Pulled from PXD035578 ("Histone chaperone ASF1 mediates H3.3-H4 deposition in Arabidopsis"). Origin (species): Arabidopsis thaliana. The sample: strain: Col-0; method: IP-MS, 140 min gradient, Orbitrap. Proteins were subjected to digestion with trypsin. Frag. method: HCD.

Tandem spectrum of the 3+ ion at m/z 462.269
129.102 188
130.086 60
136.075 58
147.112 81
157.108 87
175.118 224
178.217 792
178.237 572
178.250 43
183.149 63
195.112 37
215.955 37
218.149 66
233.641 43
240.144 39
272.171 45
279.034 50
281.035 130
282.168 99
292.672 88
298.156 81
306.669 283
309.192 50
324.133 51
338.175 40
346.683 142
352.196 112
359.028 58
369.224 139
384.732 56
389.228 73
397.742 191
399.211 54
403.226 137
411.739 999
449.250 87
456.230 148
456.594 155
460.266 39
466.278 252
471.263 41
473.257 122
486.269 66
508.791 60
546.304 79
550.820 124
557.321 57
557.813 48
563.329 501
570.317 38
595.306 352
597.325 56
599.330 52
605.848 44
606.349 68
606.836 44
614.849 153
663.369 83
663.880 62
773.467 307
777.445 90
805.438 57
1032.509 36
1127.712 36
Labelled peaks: 175.118 y1 +R; 272.171 y2 +P; 369.224 y3 +P; 466.278 y4 +P; 233.641 y4++; 563.329 y5 +P; 282.168 y5++; 773.467 y7 +PL; 550.820 y11++; 614.849 y12++ +Q; 399.211 b4; 456.230 b5 +G; 306.669 b6++ +R; 411.739 b8++ +PL; 460.266 b9++ +P; 508.791 b10++ +P; 557.321 b11++ +P; 605.848 b12++ +P; 157.108 y1-H2O; 352.196 y3-NH3; 449.250 y4-NH3; 546.304 y5-NH3; 595.306 b6-NH3; 298.156 b6-NH3++; 346.683 b7-NH3++; 805.438 b8-NH3; 403.226 b8-NH3++; 597.325 b12-NH3++; 456.594 precursor-NH3+++; 195.112 int. PP
Match: RQGGGRPLPPPPR (prob. 0.99)
Modifications: none; Explained intensity: 58%; Bond coverage: 10 of 12; Precursor neutral mass: 1383.785 Da; Stretches of unproven order: P7-L8